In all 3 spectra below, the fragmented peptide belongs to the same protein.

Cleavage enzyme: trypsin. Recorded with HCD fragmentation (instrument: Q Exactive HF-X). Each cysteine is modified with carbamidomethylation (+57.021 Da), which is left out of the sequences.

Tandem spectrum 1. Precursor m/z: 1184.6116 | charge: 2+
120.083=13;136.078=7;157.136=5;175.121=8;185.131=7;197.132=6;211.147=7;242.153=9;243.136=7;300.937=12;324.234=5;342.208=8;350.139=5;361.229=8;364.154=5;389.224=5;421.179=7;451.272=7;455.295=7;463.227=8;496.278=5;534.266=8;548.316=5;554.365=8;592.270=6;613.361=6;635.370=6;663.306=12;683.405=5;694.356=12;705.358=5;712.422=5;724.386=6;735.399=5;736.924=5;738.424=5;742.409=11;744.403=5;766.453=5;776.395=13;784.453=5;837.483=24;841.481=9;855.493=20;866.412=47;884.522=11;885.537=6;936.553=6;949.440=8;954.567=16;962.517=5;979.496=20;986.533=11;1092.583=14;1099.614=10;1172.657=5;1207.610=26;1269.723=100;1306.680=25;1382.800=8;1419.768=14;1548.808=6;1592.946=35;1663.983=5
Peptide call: ALGFSTDQEIVDLIGDNEYLR, fairly confident, 90%
Explained peaks:
120.083 → imm F
136.078 → imm Y
157.136 → a2
175.121 → y1
185.131 → b2
242.153 → b3
342.208 → EIV internal
361.229 → a4
389.224 → b4
451.272 → y3
694.356 → y5
866.412 → y7
949.440 → b9
979.496 → y8
1092.583 → y9
1207.610 → y10
1306.680 → y11
1419.768 → y12
1548.808 → y13

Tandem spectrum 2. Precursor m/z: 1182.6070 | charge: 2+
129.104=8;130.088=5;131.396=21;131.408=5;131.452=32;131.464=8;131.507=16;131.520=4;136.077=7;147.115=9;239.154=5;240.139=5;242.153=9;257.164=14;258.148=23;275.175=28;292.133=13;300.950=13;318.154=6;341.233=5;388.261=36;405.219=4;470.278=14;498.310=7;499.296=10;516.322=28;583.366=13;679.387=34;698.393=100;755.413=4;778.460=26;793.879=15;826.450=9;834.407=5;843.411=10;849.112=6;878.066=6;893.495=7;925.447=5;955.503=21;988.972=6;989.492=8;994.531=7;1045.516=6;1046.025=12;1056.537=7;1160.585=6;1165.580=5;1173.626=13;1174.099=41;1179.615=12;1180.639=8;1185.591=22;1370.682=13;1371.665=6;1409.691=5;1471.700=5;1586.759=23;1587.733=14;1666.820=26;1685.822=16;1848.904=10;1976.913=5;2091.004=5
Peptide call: RIAEIDGAETEGQTDVYQLQK, confident, 99%
Explained peaks:
129.104 → y1-H2O
130.088 → y1-NH3
136.077 → imm Y
147.115 → y1
242.153 → QL internal
257.164 → y2-H2O
258.148 → y2-NH3
275.175 → y2
292.133 → YQ internal
341.233 → b3
388.261 → y3
405.219 → YQL internal
470.278 → b4
498.310 → y4-H2O
499.296 → y4-NH3
516.322 → y4
583.366 → b5
679.387 → y5
698.393 → b6
755.413 → b7
778.460 → y6
793.879 → b15(2+)
826.450 → b8
834.407 → b16-H2O(2+)
843.411 → b16(2+)
893.495 → y7
955.503 → b9
988.972 → b18(2+)
994.531 → y8
1045.516 → b19(2+)
1046.025 → b19(2+) iso1
1056.537 → b10
1174.099 → prec-NH3(2+)
1179.615 → y10
1185.591 → b11
1370.682 → b13
1409.691 → y12
1471.700 → b14
1586.759 → b15
1666.820 → y15
1685.822 → b16
1848.904 → b17
1976.913 → b18

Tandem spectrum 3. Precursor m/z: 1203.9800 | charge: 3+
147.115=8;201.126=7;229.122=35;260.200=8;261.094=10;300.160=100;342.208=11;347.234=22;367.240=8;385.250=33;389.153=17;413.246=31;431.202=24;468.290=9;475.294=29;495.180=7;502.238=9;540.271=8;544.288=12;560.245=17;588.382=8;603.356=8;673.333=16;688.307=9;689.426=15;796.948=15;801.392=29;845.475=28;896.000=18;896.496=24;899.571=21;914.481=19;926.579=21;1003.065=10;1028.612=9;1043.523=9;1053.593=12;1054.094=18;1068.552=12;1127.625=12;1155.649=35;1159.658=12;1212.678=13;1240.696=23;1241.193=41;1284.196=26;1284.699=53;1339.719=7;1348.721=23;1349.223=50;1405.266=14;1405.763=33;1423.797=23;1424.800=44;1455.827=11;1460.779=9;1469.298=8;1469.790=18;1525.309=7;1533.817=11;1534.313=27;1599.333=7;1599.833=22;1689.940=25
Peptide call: LDAIMEQLESGLGFTTLTPHGGALEEPITIQSIK, confident, 99%
Explained peaks:
147.115 → y1
201.126 → a2
229.122 → b2
260.200 → y2
261.094 → ME internal
300.160 → b3
347.234 → y3
385.250 → a4
389.153 → MEQ internal
413.246 → b4
431.202 → DAIM internal
475.294 → y4
502.238 → IMEQ internal
544.288 → b5
588.382 → y5
673.333 → b6
689.426 → y6
796.948 → y15(2+)
801.392 → b7
845.475 → y16(2+)
896.000 → y17(2+)
896.496 → y17(2+) iso1
899.571 → y8
914.481 → b8
1003.065 → y19(2+)
1028.612 → y9
1043.523 → b9
1053.593 → y20(2+)
1054.094 → y20(2+) iso1
1155.649 → y22(2+)
1240.696 → y24(2+)
1241.193 → y24(2+) iso1
1284.196 → y25(2+)
1284.699 → y25(2+) iso1
1339.719 → y26-H2O(2+)
1348.721 → y26(2+)
1349.223 → y26(2+) iso1
1405.266 → y27(2+)
1405.763 → y27(2+) iso1
1455.827 → y14
1460.779 → y28-NH3(2+)
1469.298 → y28(2+)
1469.790 → y28(2+) iso1
1525.309 → y29-NH3(2+)
1533.817 → y29(2+)
1534.313 → y29(2+) iso1
1599.333 → y30(2+)
1599.833 → y30(2+) iso1
1689.940 → y16
Likely interfering peptide: DLLSEYDFPGDDIPIIQGSALK, 2+, precursor 1203.63. Ions: b3 342.208, y6 603.356, y9 926.579, y14 1423.797

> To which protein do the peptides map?
DNA-directed RNA polymerase subunit beta (rpoB, A0A1D2JV75, Brochothrix thermosphacta).

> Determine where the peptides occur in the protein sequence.
ALGFSTDQEIVDLIGDNEYLR (198-218), LDAIMEQLESGLGFTTLTPHGGALEEPITIQSIK (315-348), RIAEIDGAETEGQTDVYQLQK (692-712).

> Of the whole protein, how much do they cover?
The covered part amounts to 76 of 1186 residues (6%).